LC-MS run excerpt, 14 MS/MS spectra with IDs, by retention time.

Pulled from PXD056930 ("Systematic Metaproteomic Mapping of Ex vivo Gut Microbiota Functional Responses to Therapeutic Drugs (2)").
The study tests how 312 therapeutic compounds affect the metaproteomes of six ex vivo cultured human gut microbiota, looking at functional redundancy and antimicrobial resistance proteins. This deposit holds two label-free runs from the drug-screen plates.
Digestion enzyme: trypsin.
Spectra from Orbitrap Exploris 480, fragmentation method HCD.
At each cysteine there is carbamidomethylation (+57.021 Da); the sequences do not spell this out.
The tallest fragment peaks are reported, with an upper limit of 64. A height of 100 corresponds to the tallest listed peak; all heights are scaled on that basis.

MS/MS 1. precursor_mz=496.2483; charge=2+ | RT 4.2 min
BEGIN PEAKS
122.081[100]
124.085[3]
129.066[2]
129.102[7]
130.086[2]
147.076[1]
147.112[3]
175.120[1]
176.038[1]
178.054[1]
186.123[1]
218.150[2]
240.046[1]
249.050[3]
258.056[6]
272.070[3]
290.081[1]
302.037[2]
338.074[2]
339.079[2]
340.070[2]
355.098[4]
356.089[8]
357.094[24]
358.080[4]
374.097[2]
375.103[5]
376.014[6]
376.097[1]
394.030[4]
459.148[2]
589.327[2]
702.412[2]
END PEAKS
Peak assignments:
  129.102 y1-H2O
  130.086 y1-NH3
  147.112 y1
  272.070 b2-H2O
  290.081 b2
  589.327 y5
  702.412 y6
Putative peptide: ECIEQGKK
How sure: 90%
Close rivals: nothing close
Mods: only the fixed ones
Molecular formula: C40H70N12O15S
Cleavages seen: 3 of 7
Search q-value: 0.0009
Measured neutral mass: 990.482 Da

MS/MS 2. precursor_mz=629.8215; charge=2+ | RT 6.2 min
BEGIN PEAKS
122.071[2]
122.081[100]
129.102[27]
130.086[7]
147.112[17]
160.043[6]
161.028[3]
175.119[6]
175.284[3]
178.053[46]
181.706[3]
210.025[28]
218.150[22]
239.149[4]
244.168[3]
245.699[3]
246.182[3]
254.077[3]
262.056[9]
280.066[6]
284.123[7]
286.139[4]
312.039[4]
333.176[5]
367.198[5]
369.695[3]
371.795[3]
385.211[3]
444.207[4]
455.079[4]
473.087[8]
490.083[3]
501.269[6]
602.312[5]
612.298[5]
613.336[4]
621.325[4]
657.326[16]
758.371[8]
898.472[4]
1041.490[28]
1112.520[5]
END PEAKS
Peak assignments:
  129.102 y1-H2O
  130.086 y1-NH3
  147.112 y1
  218.150 y2
  239.149 b2-NH3
  284.123 internal PAD
  333.176 y3
  501.269 y5
  602.312 y6
  657.326 b6
  758.371 b7
  1041.490 b10
  1112.520 b11
Putative peptide: VRTNADTPADAK
How sure: 90%
Close rivals: nothing close
Mods: none
Molecular formula: C51H87N17O20
Cleavages seen: 5 of 11
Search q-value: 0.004
Measured neutral mass: 1257.628 Da

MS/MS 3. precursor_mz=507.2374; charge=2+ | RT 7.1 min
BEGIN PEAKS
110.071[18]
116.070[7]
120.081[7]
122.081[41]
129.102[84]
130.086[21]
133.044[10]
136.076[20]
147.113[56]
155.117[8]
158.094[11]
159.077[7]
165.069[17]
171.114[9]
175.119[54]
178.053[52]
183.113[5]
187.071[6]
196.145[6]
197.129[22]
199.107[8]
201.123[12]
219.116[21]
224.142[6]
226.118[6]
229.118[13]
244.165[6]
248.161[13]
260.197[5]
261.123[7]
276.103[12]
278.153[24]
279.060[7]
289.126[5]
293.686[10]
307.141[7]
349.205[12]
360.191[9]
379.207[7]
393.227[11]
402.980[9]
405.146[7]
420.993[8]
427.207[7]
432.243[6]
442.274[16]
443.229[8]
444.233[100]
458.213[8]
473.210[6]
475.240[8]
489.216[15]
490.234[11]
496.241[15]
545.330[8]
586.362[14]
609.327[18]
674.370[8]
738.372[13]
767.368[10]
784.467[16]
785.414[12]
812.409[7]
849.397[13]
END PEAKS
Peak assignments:
  129.102 y1-H2O
  130.086 y1-NH3
  147.113 y1
  248.161 y2
  276.103 b2
  349.205 y3
  405.146 b3
  432.243 y4-CH4SO
  475.240 prec-CH4SO^2
  496.241 y4
  545.330 y5-CH4SO
  609.327 y5
  674.370 y6-CH4SO
  738.372 y6
  849.397 y7-NH3
Putative peptide: M[Oxidation]QEIM[Oxidation]TTK
How sure: 99%
Close rivals: nothing close
Mods: oxidation on M1 and oxidation on M5
Molecular formula: C40H72N10O16S2
Cleavages seen: 6 of 7
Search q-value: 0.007
Measured neutral mass: 1012.460 Da

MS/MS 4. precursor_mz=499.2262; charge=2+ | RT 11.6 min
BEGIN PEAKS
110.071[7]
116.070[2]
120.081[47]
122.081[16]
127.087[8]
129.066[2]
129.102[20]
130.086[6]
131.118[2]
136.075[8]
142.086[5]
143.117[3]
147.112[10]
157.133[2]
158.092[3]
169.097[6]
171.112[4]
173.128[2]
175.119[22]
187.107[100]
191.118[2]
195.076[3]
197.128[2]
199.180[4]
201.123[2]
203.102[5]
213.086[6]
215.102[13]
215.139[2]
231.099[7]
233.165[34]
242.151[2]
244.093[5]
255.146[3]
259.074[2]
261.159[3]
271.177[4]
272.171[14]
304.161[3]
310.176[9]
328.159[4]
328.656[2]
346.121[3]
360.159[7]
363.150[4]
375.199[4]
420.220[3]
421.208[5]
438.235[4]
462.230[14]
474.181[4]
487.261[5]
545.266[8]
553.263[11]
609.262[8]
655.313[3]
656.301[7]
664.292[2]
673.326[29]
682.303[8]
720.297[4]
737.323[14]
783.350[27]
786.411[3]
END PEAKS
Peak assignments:
  129.102 y1-H2O
  130.086 y1-NH3
  136.075 immonium Y
  147.112 y1
  187.107 a2
  215.102 b2
  310.176 y2
  346.121 internal TED
  421.208 y3-NH3
  438.235 y3
  474.181 internal TEDQ
  553.263 y4
  664.292 y5-H2O
  682.303 y5
  783.350 y6
Putative peptide: DVTEDQYK
How sure: 99%
Close rivals: nothing close
Mods: none
Molecular formula: C42H64N10O18
Cleavages seen: 6 of 7
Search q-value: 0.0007
Measured neutral mass: 996.438 Da

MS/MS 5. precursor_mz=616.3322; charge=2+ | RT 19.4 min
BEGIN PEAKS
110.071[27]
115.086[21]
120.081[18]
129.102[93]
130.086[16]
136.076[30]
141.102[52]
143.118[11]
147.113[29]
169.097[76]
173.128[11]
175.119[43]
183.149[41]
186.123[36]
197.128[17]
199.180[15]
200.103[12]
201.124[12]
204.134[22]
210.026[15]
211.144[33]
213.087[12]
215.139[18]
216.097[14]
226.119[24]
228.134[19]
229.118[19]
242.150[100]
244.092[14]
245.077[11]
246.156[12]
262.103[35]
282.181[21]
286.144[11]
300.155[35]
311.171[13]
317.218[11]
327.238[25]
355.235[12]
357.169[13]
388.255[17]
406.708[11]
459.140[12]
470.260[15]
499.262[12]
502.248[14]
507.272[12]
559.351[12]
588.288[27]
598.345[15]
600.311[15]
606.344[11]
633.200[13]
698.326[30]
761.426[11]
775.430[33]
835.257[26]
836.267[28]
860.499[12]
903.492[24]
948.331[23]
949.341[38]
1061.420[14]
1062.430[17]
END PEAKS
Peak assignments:
  173.128 a2
  175.119 y1
  201.124 b2
  311.171 b3-H2O
  507.272 y9-H2O^2
  559.351 y5
  775.430 y7
  903.492 y8
Putative peptide: LSQQSEALTVR
How sure: 85%
Close rivals: nothing close
Mods: none
Molecular formula: C51H90N16O19
Cleavages seen: 5 of 10
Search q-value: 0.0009
Measured neutral mass: 1230.650 Da

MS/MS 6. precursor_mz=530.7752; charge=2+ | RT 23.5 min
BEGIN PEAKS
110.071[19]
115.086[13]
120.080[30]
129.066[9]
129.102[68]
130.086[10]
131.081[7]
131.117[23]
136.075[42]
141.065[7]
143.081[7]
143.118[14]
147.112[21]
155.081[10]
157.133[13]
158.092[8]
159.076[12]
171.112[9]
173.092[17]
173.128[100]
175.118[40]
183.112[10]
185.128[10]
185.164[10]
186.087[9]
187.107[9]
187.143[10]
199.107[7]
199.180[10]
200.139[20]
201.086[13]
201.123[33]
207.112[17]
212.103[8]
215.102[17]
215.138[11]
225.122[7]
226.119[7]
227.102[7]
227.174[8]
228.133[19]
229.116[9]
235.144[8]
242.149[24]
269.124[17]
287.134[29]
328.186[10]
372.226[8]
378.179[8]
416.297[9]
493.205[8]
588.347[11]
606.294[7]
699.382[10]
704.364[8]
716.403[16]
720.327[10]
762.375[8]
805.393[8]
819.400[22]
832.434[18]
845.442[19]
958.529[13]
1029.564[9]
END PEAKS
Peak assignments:
  129.102 y1-H2O
  130.086 y1-NH3
  147.112 y1
  200.139 y2-H2O
  201.123 y2-NH3
  225.122 b2-NH3
  242.149 b2
  378.179 y3
  493.205 y4
  606.294 y5
  720.327 y6
  819.400 y7
Putative peptide: LQVNLDCAK
How sure: 90%
Close rivals: nothing close
Mods: only the fixed ones
Molecular formula: C44H77N13O15S
Cleavages seen: 6 of 8
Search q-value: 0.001
Measured neutral mass: 1059.536 Da

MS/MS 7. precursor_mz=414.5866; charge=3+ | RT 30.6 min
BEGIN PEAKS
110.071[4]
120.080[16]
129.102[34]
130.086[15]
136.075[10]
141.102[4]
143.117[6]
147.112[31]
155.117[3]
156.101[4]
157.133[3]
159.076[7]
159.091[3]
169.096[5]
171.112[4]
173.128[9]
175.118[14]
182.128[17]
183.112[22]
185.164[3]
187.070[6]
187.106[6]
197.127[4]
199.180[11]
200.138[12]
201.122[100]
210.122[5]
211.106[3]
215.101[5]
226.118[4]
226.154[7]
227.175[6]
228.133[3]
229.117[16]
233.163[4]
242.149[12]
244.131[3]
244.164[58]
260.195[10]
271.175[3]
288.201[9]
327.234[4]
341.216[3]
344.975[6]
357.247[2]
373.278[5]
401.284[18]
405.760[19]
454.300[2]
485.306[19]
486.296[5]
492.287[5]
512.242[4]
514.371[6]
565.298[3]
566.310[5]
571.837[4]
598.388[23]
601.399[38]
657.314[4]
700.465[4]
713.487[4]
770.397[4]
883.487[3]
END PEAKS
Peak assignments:
  129.102 y1-H2O
  130.086 y1-NH3
  147.112 y1
  187.106 a2
  215.101 b2
  260.195 y2
  357.247 y6^2
  373.278 y3
  571.837 y10^2
  713.487 y6
Putative peptide: VDADKNLLLIK
How sure: 90%
Close rivals: nothing close
Mods: none
Molecular formula: C56H100N14O17
Cleavages seen: 6 of 10
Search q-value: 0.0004
Measured neutral mass: 1240.738 Da

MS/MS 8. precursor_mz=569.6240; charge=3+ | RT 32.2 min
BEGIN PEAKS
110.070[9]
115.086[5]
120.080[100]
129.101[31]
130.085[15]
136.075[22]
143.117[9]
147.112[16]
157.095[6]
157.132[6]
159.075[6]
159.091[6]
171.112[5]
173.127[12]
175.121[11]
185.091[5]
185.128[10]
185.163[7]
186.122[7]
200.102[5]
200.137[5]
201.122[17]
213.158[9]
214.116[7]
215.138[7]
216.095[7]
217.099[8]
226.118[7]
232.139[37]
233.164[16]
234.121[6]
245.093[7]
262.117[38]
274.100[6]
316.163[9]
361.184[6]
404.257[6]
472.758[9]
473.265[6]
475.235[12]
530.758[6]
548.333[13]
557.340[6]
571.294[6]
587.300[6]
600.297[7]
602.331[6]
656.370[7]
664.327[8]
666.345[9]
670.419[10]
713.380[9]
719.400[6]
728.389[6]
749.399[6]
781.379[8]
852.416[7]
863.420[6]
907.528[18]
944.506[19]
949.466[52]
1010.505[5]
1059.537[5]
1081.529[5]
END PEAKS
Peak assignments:
  129.101 y1-H2O
  130.085 y1-NH3
  147.112 y1
  600.297 b5
  664.327 y6
  713.380 b6
  863.420 y8
Putative peptide: KINDEIMAQTMEGVK
How sure: 90%
Close rivals: nothing close
Mods: none
Molecular formula: C71H123N19O25S2
Cleavages seen: 5 of 14
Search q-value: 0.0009
Measured neutral mass: 1705.850 Da

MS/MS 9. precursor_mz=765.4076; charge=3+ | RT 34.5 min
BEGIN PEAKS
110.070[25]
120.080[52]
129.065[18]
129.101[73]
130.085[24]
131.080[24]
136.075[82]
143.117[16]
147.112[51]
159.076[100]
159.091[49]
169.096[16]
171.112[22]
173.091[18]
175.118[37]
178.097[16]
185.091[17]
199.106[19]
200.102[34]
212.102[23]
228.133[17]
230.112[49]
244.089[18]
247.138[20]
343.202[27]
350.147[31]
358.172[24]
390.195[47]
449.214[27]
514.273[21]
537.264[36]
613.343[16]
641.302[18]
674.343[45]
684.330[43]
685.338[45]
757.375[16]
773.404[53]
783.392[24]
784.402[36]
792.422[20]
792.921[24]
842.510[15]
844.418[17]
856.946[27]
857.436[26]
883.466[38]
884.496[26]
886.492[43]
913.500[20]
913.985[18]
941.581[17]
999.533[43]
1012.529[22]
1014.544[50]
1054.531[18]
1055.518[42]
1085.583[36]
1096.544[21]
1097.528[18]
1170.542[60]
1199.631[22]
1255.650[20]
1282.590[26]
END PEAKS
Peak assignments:
  110.070 immonium H
  129.101 a2
  130.085 y1-NH3
  147.112 y1
  792.422 y16^2
  792.921 y16^2 iso1
  856.946 y17^2
  883.466 y8
  913.500 y18^2
  1012.529 y20^2
  1255.650 y12
Putative peptide: VGNPTIEGATVTATVLSHGRGEK
How sure: 90%
Close rivals: nothing close
Mods: none
Molecular formula: C97H164N30O34
Cleavages seen: 7 of 22
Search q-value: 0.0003
Measured neutral mass: 2293.201 Da
Looks chimeric with: SAATNAQLVAEDIAR/2 at m/z 765.40, with b2 159.076, y1 175.118, b3 230.112, y6 674.343, b8 757.375, y7 773.404, y8 886.492, y9 1014.544, y10 1085.583, y11 1199.631

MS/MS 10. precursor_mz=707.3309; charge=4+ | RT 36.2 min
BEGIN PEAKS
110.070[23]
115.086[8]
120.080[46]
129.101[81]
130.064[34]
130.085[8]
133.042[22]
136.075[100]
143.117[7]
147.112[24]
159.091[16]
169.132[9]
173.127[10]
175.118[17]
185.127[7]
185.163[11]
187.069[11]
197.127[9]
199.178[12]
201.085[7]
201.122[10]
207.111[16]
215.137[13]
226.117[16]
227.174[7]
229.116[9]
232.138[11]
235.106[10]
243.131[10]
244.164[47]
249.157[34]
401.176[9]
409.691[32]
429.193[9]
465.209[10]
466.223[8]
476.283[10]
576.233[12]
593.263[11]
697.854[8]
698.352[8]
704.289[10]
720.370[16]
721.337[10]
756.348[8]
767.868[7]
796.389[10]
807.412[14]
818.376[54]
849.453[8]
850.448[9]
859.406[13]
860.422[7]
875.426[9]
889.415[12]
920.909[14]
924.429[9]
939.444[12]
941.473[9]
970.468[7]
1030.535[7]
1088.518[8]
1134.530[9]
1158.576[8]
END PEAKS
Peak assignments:
  110.070 immonium H
  129.101 y1-H2O
  130.085 y1-NH3
  133.042 immonium C(cam)
  136.075 immonium Y
  147.112 y1
  159.091 immonium W
  207.111 a2
  235.106 b2
  401.176 y7-NH3^2
  409.691 y7^2
  465.209 y4
  576.233 y5-NH3
  593.263 y5
  704.289 y6-NH3
  767.868 b14^2
  796.389 b15^2
  818.376 y7
  889.415 y8
Putative peptide: AYEIKDISGYTHGVGWCAPQQGTCK
How sure: 90%
Close rivals: nothing close
Mods: only the fixed ones
Molecular formula: C123H184N34O39S2
Cleavages seen: 8 of 24
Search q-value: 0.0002
Measured neutral mass: 2825.294 Da

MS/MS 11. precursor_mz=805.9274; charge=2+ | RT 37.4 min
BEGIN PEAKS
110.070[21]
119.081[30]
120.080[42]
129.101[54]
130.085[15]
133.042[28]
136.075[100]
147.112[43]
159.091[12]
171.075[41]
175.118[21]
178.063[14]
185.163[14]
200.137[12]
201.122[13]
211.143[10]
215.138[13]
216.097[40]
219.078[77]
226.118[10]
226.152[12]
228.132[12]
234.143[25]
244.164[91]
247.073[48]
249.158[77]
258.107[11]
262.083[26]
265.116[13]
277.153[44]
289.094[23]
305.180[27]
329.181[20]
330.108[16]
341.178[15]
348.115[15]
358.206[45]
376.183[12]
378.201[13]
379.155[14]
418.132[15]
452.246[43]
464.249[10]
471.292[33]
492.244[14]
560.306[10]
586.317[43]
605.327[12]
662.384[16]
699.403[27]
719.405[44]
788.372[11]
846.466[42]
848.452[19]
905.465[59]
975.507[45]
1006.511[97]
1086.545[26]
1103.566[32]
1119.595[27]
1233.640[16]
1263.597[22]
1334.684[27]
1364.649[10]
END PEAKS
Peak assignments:
  120.080 immonium F
  129.101 y1-H2O
  130.085 y1-NH3
  136.075 immonium Y
  147.112 y1
  200.137 internal NL-CO
  211.143 internal PI
  215.138 internal LT
  216.097 internal TN
  228.132 internal NL
  234.143 y2
  249.158 a2
  265.116 internal YT
  277.153 b2
  305.180 y3
  329.181 internal TNL
  378.201 b3
  452.246 y4
  464.249 a4
  492.244 b4
  560.306 y11^2
  605.327 b5
  662.384 y6
  719.405 y7
  848.452 y8
  905.465 y9
  1006.511 y10
  1119.595 y11
  1233.640 y12
  1334.684 y13
Putative peptide: IYTNLTGEGPIFASK
How sure: 99%
Close rivals: nothing close
Mods: none
Molecular formula: C74H115N17O23
Cleavages seen: 12 of 14
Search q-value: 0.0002
Measured neutral mass: 1609.840 Da
Looks chimeric with: DMTCQEFIDLNPK/2 at m/z 805.86, with y2 244.164, b2 247.073, y3 358.206, y4 471.292, y5 586.317, y6 699.403, y7 846.466, y8 975.507, y9 1103.566, y10 1263.597, y11 1364.649

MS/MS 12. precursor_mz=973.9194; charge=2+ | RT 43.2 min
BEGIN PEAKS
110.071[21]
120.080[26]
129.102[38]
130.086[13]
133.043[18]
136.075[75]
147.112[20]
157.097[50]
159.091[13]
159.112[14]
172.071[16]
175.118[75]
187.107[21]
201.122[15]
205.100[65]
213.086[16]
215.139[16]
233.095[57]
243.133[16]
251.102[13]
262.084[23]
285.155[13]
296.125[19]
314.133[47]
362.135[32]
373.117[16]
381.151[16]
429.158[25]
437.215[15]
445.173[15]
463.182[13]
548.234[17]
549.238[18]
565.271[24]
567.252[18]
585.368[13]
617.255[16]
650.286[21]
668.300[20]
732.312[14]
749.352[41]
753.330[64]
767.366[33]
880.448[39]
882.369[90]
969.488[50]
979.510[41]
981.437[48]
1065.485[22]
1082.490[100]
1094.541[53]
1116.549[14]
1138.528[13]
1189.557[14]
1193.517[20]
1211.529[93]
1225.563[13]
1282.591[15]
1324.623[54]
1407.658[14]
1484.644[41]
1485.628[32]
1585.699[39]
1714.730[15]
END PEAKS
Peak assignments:
  120.080 immonium F
  133.043 immonium C(cam)
  175.118 y1
  201.122 internal TV
  205.100 a2
  215.139 internal LE-CO
  233.095 b2
  243.133 internal LE
  262.084 internal TC
  362.135 b3
  437.215 y3
  445.173 b4-H2O
  463.182 b4
  565.271 y4
  753.330 y6
  882.369 y7
  981.437 y8
  1082.490 y9
  1193.517 y10-H2O
  1211.529 y10
  1324.623 y11
  1484.644 y12
  1585.699 y13
  1714.730 y14
Putative peptide: TMETCLETVEGMQFDR
How sure: 99%
Close rivals: nothing close
Mods: only the fixed ones
Molecular formula: C79H127N21O30S3
Cleavages seen: 12 of 15
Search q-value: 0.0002
Measured neutral mass: 1945.824 Da

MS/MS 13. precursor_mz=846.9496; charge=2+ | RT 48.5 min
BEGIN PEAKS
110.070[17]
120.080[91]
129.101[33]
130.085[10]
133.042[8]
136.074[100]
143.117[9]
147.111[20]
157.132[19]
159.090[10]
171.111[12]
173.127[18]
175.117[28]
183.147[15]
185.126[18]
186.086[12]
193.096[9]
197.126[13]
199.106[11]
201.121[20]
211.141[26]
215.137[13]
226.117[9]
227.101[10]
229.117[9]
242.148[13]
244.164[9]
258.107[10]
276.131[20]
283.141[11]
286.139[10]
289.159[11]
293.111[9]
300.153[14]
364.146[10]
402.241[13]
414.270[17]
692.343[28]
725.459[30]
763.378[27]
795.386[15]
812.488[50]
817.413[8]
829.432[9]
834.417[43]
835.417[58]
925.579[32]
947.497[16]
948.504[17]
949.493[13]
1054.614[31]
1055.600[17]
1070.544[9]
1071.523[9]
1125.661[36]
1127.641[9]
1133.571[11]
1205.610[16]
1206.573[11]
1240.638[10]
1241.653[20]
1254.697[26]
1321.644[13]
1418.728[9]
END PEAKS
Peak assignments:
  120.080 immonium F
  136.074 immonium Y
  175.117 y1
  276.131 b3
  289.159 y3
  364.146 internal YEA
  402.241 y4
  725.459 y7
  812.488 y8
  925.579 y9
  1054.614 y10
  1254.697 y12
Putative peptide: GAFYEAEISPLIIGGR
How sure: 99%
Close rivals: nothing close
Mods: none
Molecular formula: C78H121N19O23
Cleavages seen: 9 of 15
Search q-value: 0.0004
Measured neutral mass: 1691.885 Da
Looks chimeric with: LADIGRVEESLGYNAIAAGFQGQR/3 at m/z 845.77, with b2 185.126, b3 300.153, y6 692.343, y7 763.378, y8 834.417, y9 947.497, b12 1240.638

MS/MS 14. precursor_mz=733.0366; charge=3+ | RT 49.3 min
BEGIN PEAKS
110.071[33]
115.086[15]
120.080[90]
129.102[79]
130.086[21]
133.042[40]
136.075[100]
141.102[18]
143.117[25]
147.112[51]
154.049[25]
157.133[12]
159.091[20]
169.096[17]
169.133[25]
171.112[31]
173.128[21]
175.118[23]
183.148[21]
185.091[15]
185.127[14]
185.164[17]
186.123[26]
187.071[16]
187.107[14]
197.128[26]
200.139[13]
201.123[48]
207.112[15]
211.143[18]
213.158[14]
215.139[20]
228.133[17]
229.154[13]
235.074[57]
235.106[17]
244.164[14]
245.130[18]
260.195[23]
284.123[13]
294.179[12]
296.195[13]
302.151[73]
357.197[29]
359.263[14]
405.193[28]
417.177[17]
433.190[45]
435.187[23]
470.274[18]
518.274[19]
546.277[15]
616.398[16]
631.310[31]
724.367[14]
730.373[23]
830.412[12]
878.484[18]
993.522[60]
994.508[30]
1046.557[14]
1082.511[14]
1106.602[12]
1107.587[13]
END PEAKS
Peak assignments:
  120.080 immonium F
  129.102 y1-H2O
  130.086 y1-NH3
  133.042 immonium C(cam)
  147.112 y1
  235.074 b2
  260.195 y2
  296.195 internal PVV
  359.263 y3
  417.177 b4-H2O
  435.187 b4
  616.398 y6
  631.310 b6
  730.373 b7
  878.484 y8
  993.522 y9
  1106.602 y10
Putative peptide: SM[Oxidation]ISPVVCSNIDDFSGLVIK
How sure: 99%
Close rivals: nothing close
Mods: oxidation on M2
Molecular formula: C95H157N23O32S2
Cleavages seen: 11 of 19
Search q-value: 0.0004
Measured neutral mass: 2196.088 Da